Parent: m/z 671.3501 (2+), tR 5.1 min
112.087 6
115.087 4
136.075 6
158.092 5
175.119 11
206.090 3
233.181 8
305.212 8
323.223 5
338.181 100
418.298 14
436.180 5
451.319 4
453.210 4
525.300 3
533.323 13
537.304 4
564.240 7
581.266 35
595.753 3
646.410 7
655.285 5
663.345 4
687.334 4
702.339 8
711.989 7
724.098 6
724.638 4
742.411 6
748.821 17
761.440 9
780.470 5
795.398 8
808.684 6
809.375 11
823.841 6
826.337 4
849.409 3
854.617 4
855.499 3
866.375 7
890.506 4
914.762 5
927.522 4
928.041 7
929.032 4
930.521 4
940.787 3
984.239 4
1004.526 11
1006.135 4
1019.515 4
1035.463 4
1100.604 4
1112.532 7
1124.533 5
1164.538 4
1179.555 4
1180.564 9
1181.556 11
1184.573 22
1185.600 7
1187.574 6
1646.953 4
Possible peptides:
  (tmtpro)-LDLDQDYR, near certain
Modifications: a TMTpro tag on the N-terminus; Mass error: -3.0 ppm; Matched intensity: 48%; Bond coverage: 7 of 7; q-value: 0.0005; Taxon: Homo sapiens; Observed mass: 1340.686 Da
Explained peaks: 112.087 immonium R-NH3, 136.075 immonium Y, 158.092 y1-NH3, 175.119 y1, 305.212 cleaved tag, 338.181 y2, 418.298 b1, 436.180 y3-NH3, 453.210 y3, 533.323 b2, 564.240 y4-NH3, 581.266 y4, 646.410 b3, 761.440 b4, 809.375 y6, 1004.526 b6

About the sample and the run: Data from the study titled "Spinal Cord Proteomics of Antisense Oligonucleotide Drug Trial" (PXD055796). The sample comes from Homo sapiens. The sample: run type: fraction series; material: spinal cord tissue; extract: high-pH reversed-phase peptide fraction; fraction: 49. Proteins were cut into peptides with trypsin. Tandem mass spectra were obtained on Orbitrap Astral by means of HCD fragmentation.